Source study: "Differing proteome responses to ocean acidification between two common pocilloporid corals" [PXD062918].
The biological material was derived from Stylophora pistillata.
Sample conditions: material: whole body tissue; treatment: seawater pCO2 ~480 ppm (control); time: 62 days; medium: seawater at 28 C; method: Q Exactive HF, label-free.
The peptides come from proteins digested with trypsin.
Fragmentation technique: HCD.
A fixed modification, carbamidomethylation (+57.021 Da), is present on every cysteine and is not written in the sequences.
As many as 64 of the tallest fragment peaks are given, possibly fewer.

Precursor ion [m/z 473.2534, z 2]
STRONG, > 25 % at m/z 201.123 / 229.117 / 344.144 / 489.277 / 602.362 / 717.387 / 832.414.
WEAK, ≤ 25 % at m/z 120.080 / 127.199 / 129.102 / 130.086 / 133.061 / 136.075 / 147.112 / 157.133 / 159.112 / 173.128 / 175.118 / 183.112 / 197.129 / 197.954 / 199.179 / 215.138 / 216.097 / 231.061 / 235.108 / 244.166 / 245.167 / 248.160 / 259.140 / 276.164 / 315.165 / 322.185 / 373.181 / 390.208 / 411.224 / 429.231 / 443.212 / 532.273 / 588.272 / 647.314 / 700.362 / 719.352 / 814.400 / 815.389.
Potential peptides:
#1 IDDIVNTR	very high
Modifications: none
Monoisotopic mass: 944.4927 Da
Intensity explained: 82%
From protein: T-complex protein 1 subunit delta (cct4, A0A2B4SJY4)
Residues: 526-533
Organism: Stylophora pistillata
Observed mass: 944.492 Da
Residues the ladder does not order: none
Ion assignments:
175.118,y1
201.123,a2
216.097,int. NT
229.117,b2
231.061,int. DD
259.140,y2-NH3
276.164,y2
315.165,int. VNT
344.144,b3
373.181,y3-NH3
390.208,y3
443.212,int. DDIV
489.277,y4
602.362,y5
700.362,y6-NH3
717.387,y6
814.400,y7-H2O
815.389,y7-NH3
832.414,y7